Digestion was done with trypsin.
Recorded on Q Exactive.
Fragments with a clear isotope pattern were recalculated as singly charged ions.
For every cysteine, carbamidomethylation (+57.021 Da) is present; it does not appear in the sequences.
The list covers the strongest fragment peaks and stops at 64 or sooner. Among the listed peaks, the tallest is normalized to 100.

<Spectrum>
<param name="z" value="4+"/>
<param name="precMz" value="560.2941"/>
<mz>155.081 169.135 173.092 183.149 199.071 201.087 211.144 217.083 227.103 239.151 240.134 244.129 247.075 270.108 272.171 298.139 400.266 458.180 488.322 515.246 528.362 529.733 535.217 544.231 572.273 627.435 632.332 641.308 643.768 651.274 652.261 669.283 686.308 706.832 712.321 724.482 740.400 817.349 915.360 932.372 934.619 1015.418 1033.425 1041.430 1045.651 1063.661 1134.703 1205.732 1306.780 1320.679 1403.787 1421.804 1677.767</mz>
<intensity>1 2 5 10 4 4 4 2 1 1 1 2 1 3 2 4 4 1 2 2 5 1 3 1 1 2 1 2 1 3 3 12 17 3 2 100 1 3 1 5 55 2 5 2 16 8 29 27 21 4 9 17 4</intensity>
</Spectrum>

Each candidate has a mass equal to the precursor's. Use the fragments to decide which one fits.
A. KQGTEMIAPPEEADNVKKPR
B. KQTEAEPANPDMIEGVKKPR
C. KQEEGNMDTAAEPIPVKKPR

The answer is KQEEGNMDTAAEPIPVKKPR, option C. The matched b and y ions number 4 for A, 5 for B and 17 for C.

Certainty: 99%
Matched peaks:
- int. TA-H2O, 155.081
- int. TA, 173.092
- int. PI-CO, 183.149
- int. DT-H2O, 199.071
- int. AE, 201.087
- int. PI, 211.144
- int. DT, 217.083
- int. EP, 227.103
- b2-H2O, 239.151
- b2-NH3, 240.134
- int. TAA, 244.129
- int. MD, 247.075
- y2, 272.171
- int. AEP, 298.139
- y3, 400.266
- b8-NH3²⁺, 458.180
- b4, 515.246
- y4, 528.362
- b5, 572.273
- y5, 627.435
- b12-H2O²⁺, 643.768
- b6-NH3, 669.283
- b6, 686.308
- y6, 724.482
- b7, 817.349
- b8-NH3, 915.360
- b8, 932.372
- y8, 934.619
- b9-H2O, 1015.418
- b9, 1033.425
- y9-H2O, 1045.651
- y9, 1063.661
- y10, 1134.703
- y11, 1205.732
- y12, 1306.780
- y13-H2O, 1403.787
- y13, 1421.804